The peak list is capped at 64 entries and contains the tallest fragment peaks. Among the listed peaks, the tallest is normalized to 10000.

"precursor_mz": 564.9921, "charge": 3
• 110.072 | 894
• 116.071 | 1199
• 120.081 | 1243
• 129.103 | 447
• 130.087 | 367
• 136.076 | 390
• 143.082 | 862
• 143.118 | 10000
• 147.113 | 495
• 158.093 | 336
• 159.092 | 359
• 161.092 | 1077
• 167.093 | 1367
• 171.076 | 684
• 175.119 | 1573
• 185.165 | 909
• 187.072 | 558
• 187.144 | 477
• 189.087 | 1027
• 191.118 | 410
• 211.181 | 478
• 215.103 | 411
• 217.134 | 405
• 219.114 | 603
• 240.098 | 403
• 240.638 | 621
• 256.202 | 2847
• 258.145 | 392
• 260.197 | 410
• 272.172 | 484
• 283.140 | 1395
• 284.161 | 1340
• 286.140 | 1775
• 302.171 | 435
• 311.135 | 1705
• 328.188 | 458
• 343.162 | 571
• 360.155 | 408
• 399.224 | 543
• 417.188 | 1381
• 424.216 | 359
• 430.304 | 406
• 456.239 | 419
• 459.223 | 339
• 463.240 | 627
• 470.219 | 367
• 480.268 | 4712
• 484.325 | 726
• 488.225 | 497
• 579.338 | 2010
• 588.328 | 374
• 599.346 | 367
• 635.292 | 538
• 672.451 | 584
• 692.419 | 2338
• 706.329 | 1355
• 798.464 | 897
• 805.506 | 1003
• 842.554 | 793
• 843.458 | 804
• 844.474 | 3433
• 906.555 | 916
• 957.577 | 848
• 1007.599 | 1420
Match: STLVDAVTTLLVPAHR (high)
Precursor error: -1.5 ppm
Intensity explained: 35%
Backbone bonds with an ion: 9 of 15
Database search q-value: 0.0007
Measured neutral mass: 1691.954 Da
Order not shown by the fragments: S1-T2, V4-V7, P13-H15
Peak identities: [(110.072, "Imm-H"), (158.093, "y1-NH3"), (161.092, "a2"), (171.076, "b2-H2O"), (175.119, "y1"), (189.087, "b2"), (240.638, "y4++"), (284.161, "b3-H2O"), (286.140, "int. VDA"), (302.171, "b3"), (328.188, "int. LVD"), (399.224, "int. LVDA"), (463.240, "y4-NH3"), (480.268, "y4"), (579.338, "y5"), (692.419, "y6"), (805.506, "y7"), (906.555, "y8"), (1007.599, "y9")]

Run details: Taxon: Methylomonas sp. Sample details: strain: DH-1; material: cells; medium: nitrate mineral salts medium with 20% methane. Enzyme used for proteolysis: trypsin. The spectra come from Q Exactive Plus, and fragmentation was by HCD.